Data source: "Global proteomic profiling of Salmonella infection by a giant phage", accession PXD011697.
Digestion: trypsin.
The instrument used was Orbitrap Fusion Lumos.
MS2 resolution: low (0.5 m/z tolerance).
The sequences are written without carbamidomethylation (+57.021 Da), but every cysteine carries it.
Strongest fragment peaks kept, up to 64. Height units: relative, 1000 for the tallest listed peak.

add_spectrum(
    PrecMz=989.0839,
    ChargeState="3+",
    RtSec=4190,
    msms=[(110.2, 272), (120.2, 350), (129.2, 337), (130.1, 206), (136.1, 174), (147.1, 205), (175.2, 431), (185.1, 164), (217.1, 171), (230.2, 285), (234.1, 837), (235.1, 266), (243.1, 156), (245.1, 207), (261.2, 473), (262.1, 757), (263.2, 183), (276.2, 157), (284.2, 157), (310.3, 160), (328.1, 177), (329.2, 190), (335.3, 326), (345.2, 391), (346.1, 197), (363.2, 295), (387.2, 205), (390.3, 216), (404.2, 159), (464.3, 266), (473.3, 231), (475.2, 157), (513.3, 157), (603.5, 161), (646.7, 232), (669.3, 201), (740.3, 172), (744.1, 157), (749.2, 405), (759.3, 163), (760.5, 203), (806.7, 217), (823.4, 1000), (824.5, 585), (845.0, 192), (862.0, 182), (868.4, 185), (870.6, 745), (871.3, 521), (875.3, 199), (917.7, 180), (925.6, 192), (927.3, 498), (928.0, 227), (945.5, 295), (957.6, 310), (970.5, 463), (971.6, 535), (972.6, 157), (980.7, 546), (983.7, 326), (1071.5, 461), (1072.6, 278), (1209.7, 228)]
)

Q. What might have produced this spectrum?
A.
#1 NFTQCDSM(ox)LIGADCGAHTFPYVECR [99%]

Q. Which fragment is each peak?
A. 823.4 = y6, 234.1 = a2, 262.1 = b2, 870.6 = y15^2, 824.5 = y6 13C, 927.3 = y16^2, 970.5 = y7, 1071.5 = y8, 175.2 = y1, 749.2 = y12^2, 345.2 = b3-18, 120.2 = F immonium, 335.3 = y2 or a3, 983.7 = y17^2, 363.2 = b3, 1072.6 = y8 13C, 110.2 = H immonium, 464.3 = y3, 473.3 = b4-18, 806.7 = y13^2 or b14-18^2, 245.1 = b2-17, 136.1 = Y immonium

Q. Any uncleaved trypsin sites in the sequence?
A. None.

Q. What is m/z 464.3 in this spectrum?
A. m/z 464.3 is due to y3, that is, the last 3 residues (ECR), charge 1+.